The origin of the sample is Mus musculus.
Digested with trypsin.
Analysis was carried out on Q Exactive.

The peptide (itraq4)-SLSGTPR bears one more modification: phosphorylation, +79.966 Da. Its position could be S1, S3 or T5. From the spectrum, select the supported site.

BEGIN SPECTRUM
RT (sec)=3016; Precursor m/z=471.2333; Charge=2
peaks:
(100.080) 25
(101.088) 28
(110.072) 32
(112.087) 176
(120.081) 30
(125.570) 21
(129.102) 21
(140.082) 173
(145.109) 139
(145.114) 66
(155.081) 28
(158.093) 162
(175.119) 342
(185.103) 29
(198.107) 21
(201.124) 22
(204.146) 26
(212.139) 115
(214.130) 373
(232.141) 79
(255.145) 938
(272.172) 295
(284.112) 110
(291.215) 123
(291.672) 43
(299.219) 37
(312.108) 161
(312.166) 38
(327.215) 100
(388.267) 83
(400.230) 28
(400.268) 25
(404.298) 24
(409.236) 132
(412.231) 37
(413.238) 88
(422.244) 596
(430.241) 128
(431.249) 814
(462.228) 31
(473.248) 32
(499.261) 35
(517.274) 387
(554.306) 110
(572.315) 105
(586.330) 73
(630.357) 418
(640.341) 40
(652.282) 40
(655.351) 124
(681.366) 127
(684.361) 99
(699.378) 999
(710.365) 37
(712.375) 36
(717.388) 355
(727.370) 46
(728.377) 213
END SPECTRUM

The position is S1, as in (itraq4)-S(ph)LSGTPR. The observation of b1+ at 312.108, y5+ at 517.274 and y6+ at 630.357 is consistent with S1 and inconsistent with S3. Putting the modification on S1 matches b1+ at 312.108, y5+ at 517.274 and y6+ at 630.357; putting it on T5 does not.

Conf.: firm
Marked peaks:
112.087: imm. R-NH3
145.109: cleaved tag
158.093: y1-NH3+
175.119: y1+
201.124: int. LS
255.145: y2-NH3+
272.172: y2+
284.112: a1+
312.108: b1+
327.215: b2-H3PO4+
412.231: y4-H2O+
422.244: parent-H3PO4++
430.241: y4+
462.228: parent-H2O++
499.261: y5-H2O+
517.274: y5+
572.315: b5-H3PO4+
630.357: y6+
652.282: b5-H2O+